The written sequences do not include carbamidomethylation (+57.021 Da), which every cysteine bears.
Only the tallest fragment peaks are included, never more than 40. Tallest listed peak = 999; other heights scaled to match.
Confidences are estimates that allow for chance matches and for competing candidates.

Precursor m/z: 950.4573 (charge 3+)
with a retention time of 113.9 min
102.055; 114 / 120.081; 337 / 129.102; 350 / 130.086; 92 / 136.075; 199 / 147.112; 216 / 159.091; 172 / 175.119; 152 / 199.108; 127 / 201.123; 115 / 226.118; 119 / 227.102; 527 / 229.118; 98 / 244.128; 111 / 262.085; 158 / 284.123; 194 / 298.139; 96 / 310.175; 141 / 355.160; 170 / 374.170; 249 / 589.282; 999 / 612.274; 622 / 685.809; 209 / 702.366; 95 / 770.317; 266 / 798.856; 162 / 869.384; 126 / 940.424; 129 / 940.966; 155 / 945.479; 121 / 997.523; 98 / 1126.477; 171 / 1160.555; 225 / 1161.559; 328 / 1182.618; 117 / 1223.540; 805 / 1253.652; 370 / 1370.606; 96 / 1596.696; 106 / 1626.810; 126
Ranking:
1. LKLSPEWGAAEAPEFPGEAVSEDEYK, probability 0.90
Modifications: none | Formula: C129H189N29O44 | Bonds covered: 10 of 25 | Protein match: Obscurin (OBSCN, Q5VST9) | Position in protein: 5666-5691 | Precursor neutral mass: 2848.350 Da | Residues the ladder does not order: L1-E11, P13-E14, G17-E18, S21-E24
Annotation: E immonium 102.055, F immonium 120.081, y1-H2O 129.102, y1-NH3 130.086, Y immonium 136.075, y1 147.112, W immonium 159.091, internal PE-CO 199.108, internal LS 201.123, internal PE 227.102, internal PGE 284.123, internal EAP 298.139, y2 310.175, internal PGEA 355.160, internal PEF 374.170, y11++ 612.274, y12++ 685.809, y6 770.317, y14++ 798.856, y7 869.384, y8 940.424, y10 1126.477, b11 1182.618, y11 1223.540, b12 1253.652, y12 1370.606, y14 1596.696, b15 1626.810

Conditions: Derived from Homo sapiens. Conditions of this sample: method: strong cation exchange fractionation; extract: strong cation exchange peptide fraction; fraction: SCX fraction 5. Enzyme used for proteolysis: trypsin. Fragmentation method: HCD.